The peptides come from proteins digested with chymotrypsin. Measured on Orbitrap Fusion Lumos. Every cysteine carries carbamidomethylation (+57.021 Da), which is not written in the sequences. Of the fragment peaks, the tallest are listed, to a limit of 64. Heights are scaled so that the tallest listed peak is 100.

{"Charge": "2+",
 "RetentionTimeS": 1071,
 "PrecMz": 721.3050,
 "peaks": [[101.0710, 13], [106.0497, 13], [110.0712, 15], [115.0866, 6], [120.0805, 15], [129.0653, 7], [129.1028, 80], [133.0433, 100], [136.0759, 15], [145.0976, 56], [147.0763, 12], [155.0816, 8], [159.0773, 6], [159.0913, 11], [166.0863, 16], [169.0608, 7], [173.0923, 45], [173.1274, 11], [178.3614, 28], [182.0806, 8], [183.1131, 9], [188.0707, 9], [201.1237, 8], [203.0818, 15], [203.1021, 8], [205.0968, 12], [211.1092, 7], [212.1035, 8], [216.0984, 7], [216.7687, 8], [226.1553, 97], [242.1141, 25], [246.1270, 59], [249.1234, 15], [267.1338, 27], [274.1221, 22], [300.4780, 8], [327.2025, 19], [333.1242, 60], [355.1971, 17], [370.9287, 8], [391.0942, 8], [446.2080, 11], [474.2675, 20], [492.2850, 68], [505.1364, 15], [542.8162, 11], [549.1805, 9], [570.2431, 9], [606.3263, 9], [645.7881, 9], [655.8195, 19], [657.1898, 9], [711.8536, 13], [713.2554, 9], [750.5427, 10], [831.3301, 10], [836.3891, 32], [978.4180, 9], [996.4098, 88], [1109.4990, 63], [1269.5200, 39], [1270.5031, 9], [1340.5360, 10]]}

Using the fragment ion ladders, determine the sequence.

Precursor m/z 721.3050, charge 2+, neutral mass 1440.595 Da.

The y ions, taken from the C-terminus, build up from water plus a proton (19.018):
y1 166.0863: +147.0685 = F
y2 267.1338: +101.0475 = T
y4 492.2850: +225.1512 = a gap (could be K + P, in either order)
y5 606.3263: +114.0413 = N
y7 836.3891: +230.0628 = perhaps D + D
y8 996.4098: +160.0207 = C(+57.02)
y9 1109.4990: +113.0892 = L/I
y10 1269.5200: +160.0210 = C(+57.02)
From the final y ion to the whole peptide (MH+): 172.08 = a gap (could be A + T, in either order)

Take a proton (1.007) as the start and read the b series from the N-terminus:
b2 173.0923: +172.0850 = a gap (could be A + T, in either order)
b3 333.1242: +160.0319 = C(+57.02)
b4 446.2080: +113.0838 = L/I

Partial sequence: {172.0850}CLC{230.0628}N{225.1512}TF. Read L as L or I.

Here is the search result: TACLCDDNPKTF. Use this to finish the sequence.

The gap of 172.0850 is TA, calculated 172.085.
The gap of 230.0628 is DD, calculated 230.054.
The gap of 225.1512 is PK, calculated 225.148.
Total: 1440.601 Da calculated, 1440.595 Da from the precursor.

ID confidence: confident
Assigned peaks: 120.0805 imm(F) | 133.0433 imm(C(cam)) | 145.0976 a2+ | 155.0816 b2-H2O+ | 166.0863 y1+ | 173.0923 b2+ | 212.1035 internal NP | 226.1553 internal PK | 246.1270 internal CL-CO | 249.1234 y2-H2O+ | 267.1338 y2+ | 274.1221 internal CL | 327.2025 internal PKT | 333.1242 b3+ | 391.0942 internal CDD | 446.2080 b4+ | 474.2675 y4-H2O+ | 492.2850 y4+ | 505.1364 internal CDDN | 549.1805 internal CLCD | 606.3263 y5+ | 836.3891 y7+ | 996.4098 y8+ | 1109.4990 y9+ | 1269.5200 y10+